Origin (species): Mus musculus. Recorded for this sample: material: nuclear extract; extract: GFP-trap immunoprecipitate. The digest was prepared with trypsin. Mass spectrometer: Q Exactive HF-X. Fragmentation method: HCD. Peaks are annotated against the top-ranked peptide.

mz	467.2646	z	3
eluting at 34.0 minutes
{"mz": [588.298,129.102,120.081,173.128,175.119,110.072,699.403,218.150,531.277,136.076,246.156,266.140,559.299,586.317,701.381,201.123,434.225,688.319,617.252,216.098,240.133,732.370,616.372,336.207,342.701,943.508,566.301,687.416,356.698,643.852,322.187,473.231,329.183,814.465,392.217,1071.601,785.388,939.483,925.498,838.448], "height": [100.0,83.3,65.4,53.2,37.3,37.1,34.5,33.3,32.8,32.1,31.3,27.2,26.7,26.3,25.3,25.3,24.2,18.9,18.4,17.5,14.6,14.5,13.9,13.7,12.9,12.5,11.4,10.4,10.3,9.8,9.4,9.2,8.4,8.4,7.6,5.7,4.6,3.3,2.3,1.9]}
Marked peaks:
218.150 → y2
434.225 → y4
531.277 → y5
266.140 → y5²⁺
588.298 → y6
701.381 → y7
814.465 → y8
943.508 → y9
1071.601 → y10
643.852 → y12²⁺
201.123 → b2
329.183 → b3
586.317 → b5
699.403 → b6
129.102 → y1-H2O
925.498 → y9-H2O
173.128 → a2
216.098 → internal-SQ
473.231 → internal-SQKE
Potential peptides:
#1 LSQKELLGPSEAK	near certain
Mods: none
Elemental formula: C61H106N16O21
Explained intensity: 58%
Bonds covered: 10 of 12
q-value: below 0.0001
Source protein: Kinesin-like protein KIF22 (Kif22, Q3V300)
Organism: Mus musculus
Stretches of unproven order: S10-E11, A12-K13